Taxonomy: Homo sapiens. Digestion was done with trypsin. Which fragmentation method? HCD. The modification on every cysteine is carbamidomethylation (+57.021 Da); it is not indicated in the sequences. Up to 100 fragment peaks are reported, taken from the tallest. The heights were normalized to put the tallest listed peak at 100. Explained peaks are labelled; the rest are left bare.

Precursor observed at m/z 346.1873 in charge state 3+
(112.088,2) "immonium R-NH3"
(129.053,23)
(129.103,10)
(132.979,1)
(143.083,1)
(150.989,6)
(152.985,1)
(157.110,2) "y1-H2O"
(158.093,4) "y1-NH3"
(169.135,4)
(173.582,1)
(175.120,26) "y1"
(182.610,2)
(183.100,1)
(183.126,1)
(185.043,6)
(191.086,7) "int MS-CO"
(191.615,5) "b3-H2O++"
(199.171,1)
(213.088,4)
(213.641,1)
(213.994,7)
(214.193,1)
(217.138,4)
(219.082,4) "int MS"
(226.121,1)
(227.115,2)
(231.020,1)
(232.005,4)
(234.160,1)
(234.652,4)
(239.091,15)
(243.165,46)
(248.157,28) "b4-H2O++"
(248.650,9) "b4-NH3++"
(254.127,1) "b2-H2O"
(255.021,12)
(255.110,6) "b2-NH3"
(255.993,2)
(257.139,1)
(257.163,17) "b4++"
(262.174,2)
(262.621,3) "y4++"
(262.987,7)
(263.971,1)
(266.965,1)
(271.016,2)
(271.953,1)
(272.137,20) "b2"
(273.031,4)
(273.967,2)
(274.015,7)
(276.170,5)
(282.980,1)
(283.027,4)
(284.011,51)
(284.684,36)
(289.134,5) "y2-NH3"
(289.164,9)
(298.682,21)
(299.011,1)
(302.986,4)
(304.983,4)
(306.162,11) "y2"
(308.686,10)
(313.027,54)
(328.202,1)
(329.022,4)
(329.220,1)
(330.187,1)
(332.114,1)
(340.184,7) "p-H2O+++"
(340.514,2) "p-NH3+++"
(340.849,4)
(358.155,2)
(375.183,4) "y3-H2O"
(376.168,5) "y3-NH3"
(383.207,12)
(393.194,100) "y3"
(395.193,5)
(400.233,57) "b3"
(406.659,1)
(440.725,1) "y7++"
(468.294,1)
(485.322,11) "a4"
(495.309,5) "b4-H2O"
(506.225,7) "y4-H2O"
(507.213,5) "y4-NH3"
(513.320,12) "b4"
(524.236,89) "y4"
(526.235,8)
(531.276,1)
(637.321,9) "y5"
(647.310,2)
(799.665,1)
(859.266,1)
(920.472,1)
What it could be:
1. RDKLMSMR: firm, 99%
Modified residues: none; Elemental formula: C41H77N15O12S2; Matched intensity: 51%; Bonds covered: 7 of 7; Source protein: Cilia- and flagella-associated protein 36 (CFAP36, Q96G28); Residues: 280-287; Organism: Homo sapiens; Precursor neutral mass: 1035.540 Da; Stretches of unproven order: none